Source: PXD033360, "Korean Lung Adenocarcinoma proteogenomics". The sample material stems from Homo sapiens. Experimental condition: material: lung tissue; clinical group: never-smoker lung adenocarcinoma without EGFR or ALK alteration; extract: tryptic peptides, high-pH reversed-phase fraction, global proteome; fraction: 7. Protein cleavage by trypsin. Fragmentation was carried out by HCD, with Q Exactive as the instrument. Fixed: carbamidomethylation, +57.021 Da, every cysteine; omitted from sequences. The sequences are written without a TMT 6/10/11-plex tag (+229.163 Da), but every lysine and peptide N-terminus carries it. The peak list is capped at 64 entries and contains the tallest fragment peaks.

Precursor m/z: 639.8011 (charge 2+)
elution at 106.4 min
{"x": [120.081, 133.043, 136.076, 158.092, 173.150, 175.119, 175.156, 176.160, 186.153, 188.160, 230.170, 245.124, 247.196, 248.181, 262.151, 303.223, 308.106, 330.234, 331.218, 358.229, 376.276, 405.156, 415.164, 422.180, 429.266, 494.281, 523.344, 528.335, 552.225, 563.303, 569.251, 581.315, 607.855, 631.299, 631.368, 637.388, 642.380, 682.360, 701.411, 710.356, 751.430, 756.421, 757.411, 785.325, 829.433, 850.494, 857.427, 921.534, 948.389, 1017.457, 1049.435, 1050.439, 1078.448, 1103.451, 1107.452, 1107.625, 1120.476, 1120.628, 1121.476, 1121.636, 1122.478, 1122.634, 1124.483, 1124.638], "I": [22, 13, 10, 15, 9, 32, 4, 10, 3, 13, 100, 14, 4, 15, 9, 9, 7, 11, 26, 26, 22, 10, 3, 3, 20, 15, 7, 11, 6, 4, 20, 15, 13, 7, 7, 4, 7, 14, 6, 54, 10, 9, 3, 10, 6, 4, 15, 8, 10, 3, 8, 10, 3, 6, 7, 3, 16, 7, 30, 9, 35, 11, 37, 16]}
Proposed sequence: TYSEFCSR (firm)
Modifications: only the fixed ones
Monoisotopic mass: 1277.5913 Da
Precursor mass error: -2.9 ppm
Explained intensity: 50%
Cleavages seen: 7 of 7
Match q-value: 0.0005
Source protein: Rho guanine nucleotide exchange factor 2 (ARHGEF2, Q92974)
Position in protein: 337-344
Organism: Homo sapiens
Precursor neutral mass: 1277.588 Da
Explained peaks: 175.119 y1+; 262.151 y2+; 422.180 y3+; 569.251 y4+; 785.325 y6+; 948.389 y7+; 331.218 b1+; 494.281 b2+; 581.315 b3+; 710.356 b4+; 857.427 b5+; 1017.457 b6+; 158.092 y1-NH3+; 245.124 y2-NH3+; 405.156 y3-NH3+; 552.225 y4-NH3+; 563.303 b3-H2O+; 303.223 a1+; 682.360 a4+; 829.433 a5+; 120.081 imm F; 133.043 imm C(cam); 136.076 imm Y; 230.170 intact tag
Likely co-fragmented peptide: QAVNNFK, 2+, precursor 639.88. Ions: 376.276 y1+; 429.266 b2+; 523.344 y2+; 528.335 b3+; 637.388 y3+; 642.380 b4+; 751.430 y4+; 756.421 b5+; 850.494 y5+; 921.534 y6+